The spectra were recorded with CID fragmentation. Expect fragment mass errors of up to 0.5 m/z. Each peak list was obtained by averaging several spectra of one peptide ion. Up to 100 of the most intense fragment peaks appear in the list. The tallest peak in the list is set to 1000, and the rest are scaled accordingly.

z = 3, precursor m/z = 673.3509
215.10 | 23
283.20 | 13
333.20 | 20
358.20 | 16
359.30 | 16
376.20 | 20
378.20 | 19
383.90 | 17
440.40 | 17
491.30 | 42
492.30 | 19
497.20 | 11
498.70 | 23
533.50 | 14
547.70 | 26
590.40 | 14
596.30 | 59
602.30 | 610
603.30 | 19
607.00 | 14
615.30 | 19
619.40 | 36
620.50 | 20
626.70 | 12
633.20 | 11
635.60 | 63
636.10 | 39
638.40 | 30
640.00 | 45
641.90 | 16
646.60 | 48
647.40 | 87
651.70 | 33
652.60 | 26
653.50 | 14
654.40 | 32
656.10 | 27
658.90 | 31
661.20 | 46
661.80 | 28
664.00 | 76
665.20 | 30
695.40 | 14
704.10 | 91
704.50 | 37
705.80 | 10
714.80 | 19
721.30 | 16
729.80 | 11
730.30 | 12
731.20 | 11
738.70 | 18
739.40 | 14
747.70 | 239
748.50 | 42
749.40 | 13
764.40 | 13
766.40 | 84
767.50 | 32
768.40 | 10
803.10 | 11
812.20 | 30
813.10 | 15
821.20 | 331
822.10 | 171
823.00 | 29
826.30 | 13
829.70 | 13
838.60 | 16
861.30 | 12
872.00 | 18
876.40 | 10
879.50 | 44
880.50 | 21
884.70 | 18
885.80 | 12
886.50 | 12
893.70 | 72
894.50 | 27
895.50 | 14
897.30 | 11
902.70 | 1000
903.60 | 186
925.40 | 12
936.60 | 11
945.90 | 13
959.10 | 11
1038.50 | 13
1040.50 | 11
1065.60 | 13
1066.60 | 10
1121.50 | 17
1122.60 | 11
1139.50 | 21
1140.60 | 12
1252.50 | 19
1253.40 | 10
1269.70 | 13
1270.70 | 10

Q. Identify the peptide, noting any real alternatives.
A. TLYFSHGFSVIFKDQTK
Assignment confidence: 0.99
Could also be: -

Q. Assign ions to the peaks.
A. y3+ +QTK at 376.20 | y4+ +D at 491.30 | y5+ +K at 619.40 | y6+ +F at 766.40 | y7+ +I at 879.50 | y11++ at 635.60 | y12++ +H at 704.10 | y13++ +S at 747.70 | y14++ +F at 821.20 | y15++ +Y at 902.70 | y15+++ at 602.30 | b2+ +TL at 215.10 | b10+ at 1139.50 | y6+ iso1 at 767.50 | y7+ iso1 at 880.50 | b10+ iso1 at 1140.60

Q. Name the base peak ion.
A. m/z: 902.70 | Ion: y15++ | Description: the last 15 residues (YFSHGFSVIFKDQTK), charge 2+

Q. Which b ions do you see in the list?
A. b2 and b10.